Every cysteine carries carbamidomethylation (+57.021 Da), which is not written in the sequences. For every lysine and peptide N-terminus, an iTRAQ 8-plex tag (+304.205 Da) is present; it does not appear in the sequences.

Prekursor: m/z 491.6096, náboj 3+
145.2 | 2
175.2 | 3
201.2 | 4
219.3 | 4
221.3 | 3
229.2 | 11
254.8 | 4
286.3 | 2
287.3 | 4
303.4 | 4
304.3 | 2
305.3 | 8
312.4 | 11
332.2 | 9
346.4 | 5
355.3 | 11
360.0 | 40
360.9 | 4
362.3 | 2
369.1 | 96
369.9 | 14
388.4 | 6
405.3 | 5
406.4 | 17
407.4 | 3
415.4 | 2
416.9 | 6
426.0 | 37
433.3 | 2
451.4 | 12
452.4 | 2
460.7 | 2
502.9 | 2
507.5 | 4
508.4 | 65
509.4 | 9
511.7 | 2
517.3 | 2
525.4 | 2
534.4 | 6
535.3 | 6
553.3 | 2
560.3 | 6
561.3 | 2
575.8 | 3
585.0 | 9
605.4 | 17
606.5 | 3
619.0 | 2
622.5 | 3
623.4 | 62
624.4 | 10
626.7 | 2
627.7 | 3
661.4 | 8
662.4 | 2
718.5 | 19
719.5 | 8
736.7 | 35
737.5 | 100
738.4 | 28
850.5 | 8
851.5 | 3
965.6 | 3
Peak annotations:
451.4	y1 +K
508.4	y2 +G
254.8	y2 2+
623.4	y3 +D
312.4	y3 2+
553.3	b2 +M[+15.9949]T
850.5	b5 +ISP
426.0	b5 2+
965.6	b6 +D
605.4	y3-H2O
535.3	b2-H2O
525.4	a2
509.4	y2 13C
624.4	y3 13C
851.5	b5 13C
Peptide matches:
1. M[+15.9949]TISPDGK (0.65)
Observed mass: 1471.807 Da

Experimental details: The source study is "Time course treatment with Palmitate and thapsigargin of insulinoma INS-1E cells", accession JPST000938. Sampled organism(s): Rattus rattus. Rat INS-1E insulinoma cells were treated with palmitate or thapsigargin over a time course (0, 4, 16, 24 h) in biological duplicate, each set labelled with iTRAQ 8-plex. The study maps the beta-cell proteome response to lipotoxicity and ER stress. Experimental condition: material: INS-1E insulinoma cells; strain: INS-1E. Proteins were proteolysed with trypsin. How were the spectra acquired? On LTQ Orbitrap Velos, using CID. Fragment m/z values are accurate only to about 0.5.